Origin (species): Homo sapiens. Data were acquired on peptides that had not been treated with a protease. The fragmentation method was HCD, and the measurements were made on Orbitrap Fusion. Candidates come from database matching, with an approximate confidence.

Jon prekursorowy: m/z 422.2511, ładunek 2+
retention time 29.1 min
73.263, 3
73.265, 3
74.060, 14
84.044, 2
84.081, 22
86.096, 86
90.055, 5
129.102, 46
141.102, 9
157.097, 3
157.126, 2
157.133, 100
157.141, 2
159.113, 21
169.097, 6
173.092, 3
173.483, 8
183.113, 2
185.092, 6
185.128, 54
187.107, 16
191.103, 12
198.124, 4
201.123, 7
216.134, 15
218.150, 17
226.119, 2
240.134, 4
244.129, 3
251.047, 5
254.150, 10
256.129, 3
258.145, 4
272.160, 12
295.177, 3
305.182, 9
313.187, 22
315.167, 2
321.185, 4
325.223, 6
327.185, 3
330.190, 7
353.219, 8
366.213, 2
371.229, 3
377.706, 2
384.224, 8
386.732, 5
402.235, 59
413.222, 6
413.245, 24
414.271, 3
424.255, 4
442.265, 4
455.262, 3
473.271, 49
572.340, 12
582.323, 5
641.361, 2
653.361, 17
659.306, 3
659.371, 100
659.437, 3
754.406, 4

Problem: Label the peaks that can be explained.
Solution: y_1 +A (90.055); y_2 +K (218.150); y_3 +S (305.182); y_4 +P (402.235); y_5 +A (473.271); y_6 +V (572.340); y_7 +S (659.371); y_7(2+) (330.190); y_8(2+) +L (386.732); b_2 +AL (185.128); b_3 +S (272.160); b_4 +V (371.229); b_5 +A (442.265); y_2-NH3 (201.123); y_4-H2O (384.224); y_5-H2O (455.262); y_7-H2O (641.361); y_7-H2O(2+) (321.185); b_3-H2O (254.150); b_4-H2O (353.219); b_5-H2O (424.255); a_2 (157.133); a_5 (414.271); parent-H2O(2+) (413.245); int AP-CO (141.102); int PS-CO (157.097); int SV-CO (159.113); int AP (169.097); int PS (185.092); int SV (187.107); int SK-H2O (198.124); int SK (216.134); int SVA-H2O (240.134); int APS (256.129); int SVA (258.145); int PSK-H2O (295.177); int PSK (313.187); immonium K-NH3 (84.081); immonium L/I (86.096)

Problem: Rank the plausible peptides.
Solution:
- ALSVAPSKA, 99%

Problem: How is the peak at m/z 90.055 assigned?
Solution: That's y_1 at m/z 90.055, in other words the last residue (A), charge 1+.

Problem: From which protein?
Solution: MICOS complex subunit MIC13 (MICOS13, Q5XKP0), residues 94 to 102.

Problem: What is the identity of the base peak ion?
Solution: The annotation at m/z 157.133 is a_2, which stands for the first 2 residues (AL), charge 1+, minus CO.